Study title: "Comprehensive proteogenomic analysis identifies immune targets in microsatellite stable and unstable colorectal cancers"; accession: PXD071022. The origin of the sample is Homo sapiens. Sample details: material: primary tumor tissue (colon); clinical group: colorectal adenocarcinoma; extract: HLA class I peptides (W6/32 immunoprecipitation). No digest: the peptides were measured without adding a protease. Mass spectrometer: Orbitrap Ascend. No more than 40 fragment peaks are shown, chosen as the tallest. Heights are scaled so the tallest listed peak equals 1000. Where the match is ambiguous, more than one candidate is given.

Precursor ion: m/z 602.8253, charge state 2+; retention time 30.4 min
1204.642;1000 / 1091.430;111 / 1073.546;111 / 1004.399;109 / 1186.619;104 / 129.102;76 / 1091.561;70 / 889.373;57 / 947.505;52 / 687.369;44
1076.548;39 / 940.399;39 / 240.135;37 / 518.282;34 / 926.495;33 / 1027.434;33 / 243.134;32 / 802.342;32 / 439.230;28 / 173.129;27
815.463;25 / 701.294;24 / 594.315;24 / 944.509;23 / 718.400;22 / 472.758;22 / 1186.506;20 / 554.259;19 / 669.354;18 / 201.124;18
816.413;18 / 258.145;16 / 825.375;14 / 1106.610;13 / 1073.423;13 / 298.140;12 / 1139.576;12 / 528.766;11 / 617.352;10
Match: KETQTVKEEL
Certainty: 99%
PTMs: none
Calculated monoisotopic mass: 1203.6347 Da
Intensity explained: 65%
Bond coverage: 8 of 9
Protein match: GRIP and coiled-coil domain-containing protein 2 (GCC2, Q8IWJ2)
Organism: Homo sapiens
Stretches of unproven order: T3-Q4
Interpreted peaks:
m/z 518.282: y4
m/z 617.352: y5
m/z 718.400: y6
m/z 947.505: y8
m/z 1076.548: y9
m/z 258.145: b2
m/z 687.369: b6
m/z 815.463: b7
m/z 944.509: b8
m/z 472.758: b8²⁺
m/z 1073.546: b9
m/z 243.134: y2-H2O
m/z 240.135: b2-H2O
m/z 669.354: b6-H2O
m/z 926.495: b8-H2O
m/z 528.766: b9-NH3²⁺
m/z 594.315: precursor-NH3²⁺
m/z 1204.642: precursor